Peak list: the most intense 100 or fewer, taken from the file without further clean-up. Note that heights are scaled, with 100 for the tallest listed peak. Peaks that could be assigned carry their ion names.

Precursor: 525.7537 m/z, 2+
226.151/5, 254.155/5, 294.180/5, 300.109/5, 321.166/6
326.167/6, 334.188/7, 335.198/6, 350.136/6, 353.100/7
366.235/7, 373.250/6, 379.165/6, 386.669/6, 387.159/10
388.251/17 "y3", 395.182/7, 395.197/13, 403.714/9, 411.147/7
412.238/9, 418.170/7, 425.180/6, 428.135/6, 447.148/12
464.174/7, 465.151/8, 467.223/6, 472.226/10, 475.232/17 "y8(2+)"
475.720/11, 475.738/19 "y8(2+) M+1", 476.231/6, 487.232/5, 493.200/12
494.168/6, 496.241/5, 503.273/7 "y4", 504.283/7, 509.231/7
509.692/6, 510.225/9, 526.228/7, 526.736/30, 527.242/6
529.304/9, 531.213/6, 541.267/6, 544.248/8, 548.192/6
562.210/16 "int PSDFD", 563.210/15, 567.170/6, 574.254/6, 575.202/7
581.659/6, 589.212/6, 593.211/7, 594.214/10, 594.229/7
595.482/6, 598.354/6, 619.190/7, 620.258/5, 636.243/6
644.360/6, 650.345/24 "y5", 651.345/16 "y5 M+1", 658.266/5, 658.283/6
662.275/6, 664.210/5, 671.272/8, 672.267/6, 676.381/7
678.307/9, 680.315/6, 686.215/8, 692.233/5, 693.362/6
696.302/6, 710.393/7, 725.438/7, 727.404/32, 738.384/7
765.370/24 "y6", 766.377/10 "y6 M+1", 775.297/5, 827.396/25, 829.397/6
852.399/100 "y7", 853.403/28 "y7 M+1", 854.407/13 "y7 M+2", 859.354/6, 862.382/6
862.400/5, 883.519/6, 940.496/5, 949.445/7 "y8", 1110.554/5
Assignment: TPSDFDQLK
Probability: 99%
Alternative assignments: none
PTMs: none; Precursor mass error: -9.6 ppm; Share of listed intensity explained: 31%; Bonds covered: 6 of 8; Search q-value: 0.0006; Precursor neutral mass: 1049.493 Da

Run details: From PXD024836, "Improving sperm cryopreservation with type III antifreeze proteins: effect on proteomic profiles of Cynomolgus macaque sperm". The sample: organism: Macaca fascicularis; material: sperm. Digestion protease: trypsin. The measurements were made on timsTOF Pro.